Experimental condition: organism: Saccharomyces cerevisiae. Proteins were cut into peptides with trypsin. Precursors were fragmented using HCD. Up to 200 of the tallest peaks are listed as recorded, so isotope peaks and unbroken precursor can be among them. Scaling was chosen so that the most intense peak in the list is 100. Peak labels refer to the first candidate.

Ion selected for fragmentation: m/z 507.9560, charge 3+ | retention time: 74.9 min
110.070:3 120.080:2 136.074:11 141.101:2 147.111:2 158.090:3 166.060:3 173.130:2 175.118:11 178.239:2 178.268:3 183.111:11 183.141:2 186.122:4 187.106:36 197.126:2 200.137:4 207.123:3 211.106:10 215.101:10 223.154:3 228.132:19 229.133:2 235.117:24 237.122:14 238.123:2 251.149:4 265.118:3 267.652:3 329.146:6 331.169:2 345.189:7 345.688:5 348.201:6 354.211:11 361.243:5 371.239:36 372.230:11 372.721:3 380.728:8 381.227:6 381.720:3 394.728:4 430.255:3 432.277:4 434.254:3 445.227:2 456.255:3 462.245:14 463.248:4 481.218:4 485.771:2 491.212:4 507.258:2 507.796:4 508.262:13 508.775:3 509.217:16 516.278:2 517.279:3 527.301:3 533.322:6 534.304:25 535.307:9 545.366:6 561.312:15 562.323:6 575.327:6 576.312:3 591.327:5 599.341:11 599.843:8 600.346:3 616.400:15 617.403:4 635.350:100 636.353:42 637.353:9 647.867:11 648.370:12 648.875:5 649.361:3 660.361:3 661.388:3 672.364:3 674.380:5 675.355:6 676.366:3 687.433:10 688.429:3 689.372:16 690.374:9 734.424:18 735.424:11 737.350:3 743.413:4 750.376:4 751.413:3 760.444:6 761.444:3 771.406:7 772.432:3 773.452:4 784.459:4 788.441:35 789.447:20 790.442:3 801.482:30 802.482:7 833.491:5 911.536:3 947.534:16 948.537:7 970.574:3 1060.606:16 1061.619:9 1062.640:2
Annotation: 110.070: H immonium, 136.074: Y immonium, 158.090: y1-NH3+, 175.118: y1+, 186.122: y3++, 200.137: a2+, 207.123: PH-CO internal, 211.106: b2-NH3+, 223.154: HI-CO internal, 228.132: b2+, 229.133: b2+ iso1, 235.117: PH internal, 237.122: TY-CO internal, 238.123: TY-CO internal iso1, 251.149: HI internal, 265.118: TY internal, 267.652: y4++, 345.189: b6++, 345.688: b6++ iso1, 348.201: PHI internal, 354.211: y3-NH3+, 371.239: y3+, 394.728: b7++, 434.254: a4+, 445.227: b4-NH3+, 462.245: b4+, 463.248: b4+ iso1, 485.771: b9-H2O++, 517.279: y4-NH3+, 534.304: y4+, 535.307: y4+ iso1, 561.312: PHINV internal, 575.327: b5+, 576.312: b10++, 599.341: y10++, 599.843: y10++ iso1, 600.346: y10++ iso2, 635.350: y5+, 636.353: y5+ iso1, 637.353: y5+ iso2, 647.867: y11++, 648.370: y11++ iso1, 648.875: y11++ iso2, 674.380: b12++, 689.372: b6+, 690.374: b6+ iso1, 734.424: y6+, 735.424: y6+ iso1, 760.444: a7+, 761.444: a7+ iso1, 771.406: b7-NH3+, 788.441: b7+, 789.447: b7+ iso1, 833.491: y7+, 947.534: y8+, 948.537: y8+ iso1, 1060.606: y9+
Best match: LNPHINVVTYPVR
Chance of being right: 0.99
PTMs: none | Molecular formula: C70H112N20O18 | Theoretical neutral mass: 1520.8463 Da | Intensity explained: 66% | Bonds covered: 10 of 12 | Neutral mass: 1520.846 Da | Order taken from the database: L1-N2, P11-V12